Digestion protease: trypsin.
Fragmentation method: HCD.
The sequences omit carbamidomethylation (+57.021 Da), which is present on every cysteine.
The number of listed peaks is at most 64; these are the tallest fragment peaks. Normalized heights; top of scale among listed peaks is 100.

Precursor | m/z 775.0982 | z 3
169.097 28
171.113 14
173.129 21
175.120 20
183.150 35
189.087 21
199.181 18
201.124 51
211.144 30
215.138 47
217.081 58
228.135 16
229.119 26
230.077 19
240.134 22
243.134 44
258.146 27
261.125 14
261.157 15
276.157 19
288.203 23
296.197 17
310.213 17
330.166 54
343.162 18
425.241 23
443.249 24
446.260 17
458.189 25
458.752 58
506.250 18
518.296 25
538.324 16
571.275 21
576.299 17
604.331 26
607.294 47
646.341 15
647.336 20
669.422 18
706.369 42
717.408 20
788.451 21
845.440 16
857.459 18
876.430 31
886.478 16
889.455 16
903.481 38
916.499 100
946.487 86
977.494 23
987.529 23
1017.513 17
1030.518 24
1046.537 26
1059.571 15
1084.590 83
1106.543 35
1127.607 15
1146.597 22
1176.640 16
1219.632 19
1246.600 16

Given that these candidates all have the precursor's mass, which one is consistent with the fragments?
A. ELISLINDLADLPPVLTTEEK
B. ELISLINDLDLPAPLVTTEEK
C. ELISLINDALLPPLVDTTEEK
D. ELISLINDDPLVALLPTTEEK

The peptide is ELISLINDLDLPAPLVTTEEK (B).

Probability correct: 99%
Fragment annotation: y8+ = 916.499, y10+ = 1084.590, y8++ = 458.752, a2+ = 215.138, y5+ = 607.294, b2+ = 243.134, y6+ = 706.369, y2-H2O+ = 258.146, NDLD internal = 458.189, b4+ = 443.249, y9+ = 987.529, b4-H2O+ = 425.241, y2+ = 276.157, y4+ = 506.250, b6+ = 669.422, IND internal = 343.162, PLV internal = 310.213, b5-H2O+ = 538.324
Further peaks fit a co-eluting peptide: IPTVFSAEGQFSLGLEETELR [z=3] - y1+ = 175.120, b2+ = 211.144, y2+ = 288.203, y4+ = 518.296, y5+ = 647.336, b8+ = 845.440, y8+ = 946.487, b10+ = 1030.518, y9+ = 1059.571, y10+ = 1146.597